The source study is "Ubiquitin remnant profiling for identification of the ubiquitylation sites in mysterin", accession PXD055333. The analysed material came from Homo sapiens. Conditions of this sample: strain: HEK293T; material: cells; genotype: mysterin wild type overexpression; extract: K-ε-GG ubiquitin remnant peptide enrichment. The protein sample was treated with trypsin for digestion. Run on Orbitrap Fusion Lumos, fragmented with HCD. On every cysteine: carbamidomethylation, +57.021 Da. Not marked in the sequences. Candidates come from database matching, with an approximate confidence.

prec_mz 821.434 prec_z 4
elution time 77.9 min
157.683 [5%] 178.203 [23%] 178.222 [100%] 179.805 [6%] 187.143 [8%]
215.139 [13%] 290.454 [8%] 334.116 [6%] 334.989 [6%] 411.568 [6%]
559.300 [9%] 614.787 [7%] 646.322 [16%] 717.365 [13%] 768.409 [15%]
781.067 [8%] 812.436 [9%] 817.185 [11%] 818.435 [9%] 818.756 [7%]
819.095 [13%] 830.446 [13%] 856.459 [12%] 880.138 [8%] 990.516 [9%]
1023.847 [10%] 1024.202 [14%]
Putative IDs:
* TIVHESERLEALK[GG]HALHCTILASAGQQR [tentative]
Measured neutral mass: 3281.707 Da
Interpreted peaks: 187.143: a(2); 215.139: b(2); 559.300: y(5); 646.322: y(6); 717.365: y(7); 812.436: y(8)-H2O; 817.185: prec-NH3++++; 818.435: b(20)+++; 830.446: y(8); 990.516: y(25)+++